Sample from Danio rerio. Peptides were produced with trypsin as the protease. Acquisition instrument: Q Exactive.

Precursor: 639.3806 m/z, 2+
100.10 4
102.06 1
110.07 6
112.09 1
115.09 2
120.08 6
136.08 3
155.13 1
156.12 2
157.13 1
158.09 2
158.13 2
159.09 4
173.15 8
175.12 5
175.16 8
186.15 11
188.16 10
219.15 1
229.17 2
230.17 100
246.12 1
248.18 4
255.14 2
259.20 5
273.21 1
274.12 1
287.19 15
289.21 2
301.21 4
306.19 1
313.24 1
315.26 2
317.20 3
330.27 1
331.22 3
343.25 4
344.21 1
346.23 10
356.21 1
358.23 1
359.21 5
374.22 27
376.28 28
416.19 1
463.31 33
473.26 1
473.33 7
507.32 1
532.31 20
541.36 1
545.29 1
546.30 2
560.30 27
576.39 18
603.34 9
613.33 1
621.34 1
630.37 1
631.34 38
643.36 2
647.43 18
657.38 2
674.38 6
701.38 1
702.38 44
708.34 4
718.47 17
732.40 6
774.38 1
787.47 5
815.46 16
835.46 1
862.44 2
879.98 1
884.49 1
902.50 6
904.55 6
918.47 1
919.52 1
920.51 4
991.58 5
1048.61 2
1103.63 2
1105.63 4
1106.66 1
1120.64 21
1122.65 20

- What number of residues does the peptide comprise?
  Peptide length = 8 residues.

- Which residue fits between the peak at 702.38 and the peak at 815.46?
  Here the gap is 113.08, a match for leucine or isoleucine (L/I) with its residue mass of 113.08.

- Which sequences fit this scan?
  (+229.16)-GSWAALSK(+229.16)
Match probability: 0.99

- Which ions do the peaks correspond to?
  y1 376.28
y2 463.31
y3 576.39
y4 647.43
y5 718.47
y6 904.55
y7 991.58
b1 287.19
b2 374.22
b3 560.30
b4 631.34
b5 702.38
b6 815.46
b7 902.50
b2-H2O 356.21
b4-H2O 613.33
b7-H2O 884.49
a1 259.20
a2 346.23
a3 532.31
a4 603.34
a5 674.38
a6 787.47
SW-CO internal 246.12
SW internal 274.12
SWAA internal 416.19
Imm-W 159.09
cleaved tag 230.17

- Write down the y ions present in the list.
  y1, y2, y3, y4, y5, y6 and y7.

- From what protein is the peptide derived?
  Cytochrome c oxidase subunit 4 (cox4i1, Q6TNV0), residues 68 to 75.

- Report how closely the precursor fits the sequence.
  The theoretical m/z is 639.3845, which gives an error of -6.2 ppm.

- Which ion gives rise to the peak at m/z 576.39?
  The peak at m/z 576.39 is assigned to y3, which represents the last 3 residues (LSK), charge 1+.